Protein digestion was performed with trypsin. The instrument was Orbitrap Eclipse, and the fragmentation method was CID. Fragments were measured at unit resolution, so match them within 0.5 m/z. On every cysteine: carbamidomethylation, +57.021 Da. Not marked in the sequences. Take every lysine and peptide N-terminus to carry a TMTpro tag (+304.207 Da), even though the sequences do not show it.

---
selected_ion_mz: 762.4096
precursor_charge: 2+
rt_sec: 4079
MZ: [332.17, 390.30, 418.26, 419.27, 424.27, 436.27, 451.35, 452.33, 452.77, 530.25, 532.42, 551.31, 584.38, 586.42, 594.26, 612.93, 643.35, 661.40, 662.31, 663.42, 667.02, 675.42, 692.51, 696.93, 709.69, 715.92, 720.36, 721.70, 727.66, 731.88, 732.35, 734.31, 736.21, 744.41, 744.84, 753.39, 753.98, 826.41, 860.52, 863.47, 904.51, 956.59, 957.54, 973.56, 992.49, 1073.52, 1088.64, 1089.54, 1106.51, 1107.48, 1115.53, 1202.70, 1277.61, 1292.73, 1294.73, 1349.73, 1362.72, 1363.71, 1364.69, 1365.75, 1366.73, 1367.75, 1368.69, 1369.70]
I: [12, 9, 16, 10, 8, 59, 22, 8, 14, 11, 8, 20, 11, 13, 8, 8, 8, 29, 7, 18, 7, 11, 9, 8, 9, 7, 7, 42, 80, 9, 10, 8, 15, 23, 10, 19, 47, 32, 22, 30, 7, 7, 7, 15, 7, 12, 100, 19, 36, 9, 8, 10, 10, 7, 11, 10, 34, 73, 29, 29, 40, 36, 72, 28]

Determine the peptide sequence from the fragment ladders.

Precursor (2+) at m/z 762.4096: neutral mass 1522.805 Da.

y series, reading in from the C-terminus, initial value water plus a proton (19.018):
y(n) 436.27: +417.25 = an unread stretch
y(n) 551.31: +115.04 = D
y(n) 863.47: +312.16 = a gap consistent with R + R
y(n) 992.49: +129.02 = E
y(n) 1106.51: +114.02 = N
From the last y ion to the whole peptide (MH+): 417.30 = L/I with the terminal +304.21

The b series goes from the N-terminus, and its starting value is a proton (1.007):
b2 532.42: +531.41 = a gap that may be A + R, or L/I + N, or Q + V, after taking off the terminal +304.21 (this step gives no order)
b3 661.40: +128.98 = E
b4 732.35: +70.95 = A
b5 860.52: +128.17 = Q
b6 973.56: +113.04 = L/I
b7 1088.64: +115.08 = D
b8 1202.70: +114.06 = N
b9 1349.73: +147.03 = F
Subtracting water and the last b ion from MH+: 156.07 = R

LNEAQLDNFR, calculated mass 1522.806 Da, is the peptide that was matched. Note that the steps do not separate L from I.

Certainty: 99%
Peak labels:
y3 +NFR 436.27
y4 +D 551.31
y7 +AQL 863.47
y8 +E 992.49
y9 +N 1106.51
b2 +LN 532.42
b3 +E 661.40
b4 +A 732.35
b5 +Q 860.52
b6 +L 973.56
b7 +D 1088.64
b8 +N 1202.70
b9 +F 1349.73
b3-H2O 643.35
b6-NH3 956.59
a1 390.30
b1 or y3-H2O 418.26
precursor-H2O++ 753.39
b3 isotope 662.31
y9 isotope 1107.48